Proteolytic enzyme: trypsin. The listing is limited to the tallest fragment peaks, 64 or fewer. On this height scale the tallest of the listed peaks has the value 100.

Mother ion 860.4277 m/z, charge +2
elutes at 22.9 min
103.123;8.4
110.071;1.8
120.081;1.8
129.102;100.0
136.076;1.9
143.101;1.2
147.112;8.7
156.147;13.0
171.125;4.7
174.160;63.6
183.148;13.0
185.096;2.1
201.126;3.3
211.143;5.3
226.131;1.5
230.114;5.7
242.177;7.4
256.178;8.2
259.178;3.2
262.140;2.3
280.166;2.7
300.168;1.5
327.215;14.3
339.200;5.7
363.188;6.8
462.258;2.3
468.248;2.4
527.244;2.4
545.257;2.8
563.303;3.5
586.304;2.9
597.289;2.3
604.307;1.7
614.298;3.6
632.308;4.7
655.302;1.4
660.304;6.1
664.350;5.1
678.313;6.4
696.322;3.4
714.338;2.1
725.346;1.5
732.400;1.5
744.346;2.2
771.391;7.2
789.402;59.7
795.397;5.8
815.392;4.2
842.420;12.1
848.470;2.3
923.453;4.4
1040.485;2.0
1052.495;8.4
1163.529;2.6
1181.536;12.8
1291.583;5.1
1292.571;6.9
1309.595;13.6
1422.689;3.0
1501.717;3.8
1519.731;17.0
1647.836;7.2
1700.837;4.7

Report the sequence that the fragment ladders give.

Precursor m/z 860.4277, charge 2+, neutral mass 1718.841 Da.

y series (read from the C-terminus; start 19.018, water plus a proton):
y1 147.112: +128.094 = K
y2 262.140: +115.028 = D
y3 363.188: +101.048 = T
y4 462.258: +99.070 = V
y5 563.303: +101.045 = T
y6 664.350: +101.047 = T
y7 795.397: +131.047 = M
y8 923.453: +128.056 = Q
y9 1052.495: +129.042 = E
y10 1181.536: +129.041 = E
y11 1309.595: +128.059 = Q
y12 1422.689: +113.094 = L/I
y13 1519.731: +97.042 = P
Mass difference, last y ion to MH+: 200.12 = possibly L/I + S, or T + V

That gives [gap 200.12]PLQEEQMTTVTDK; these steps do not settle the rest. Read L as L or I.

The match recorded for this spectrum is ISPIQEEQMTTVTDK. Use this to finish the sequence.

Gap 200.12 -> IS (200.116)
The peptide's calculated mass is 1718.840 Da.

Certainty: almost certain
Peak annotations:
129.102 → y1-H2O
1519.731 → y13
1309.595 → y11
1181.536 → y10
147.112 → y1
1052.495 → y9
1292.571 → y11-NH3
363.188 → y3
795.397 → y7
664.350 → y6
1291.583 → y11-H2O
923.453 → y8
1501.717 → y13-H2O
563.303 → y5
201.126 → b2
1422.689 → y12
280.166 → b3-H2O
1163.529 → y10-H2O
468.248 → int PIQE
462.258 → y4
262.140 → y2
597.289 → int PIQEE
725.346 → int PIQEEQ
655.302 → y11^2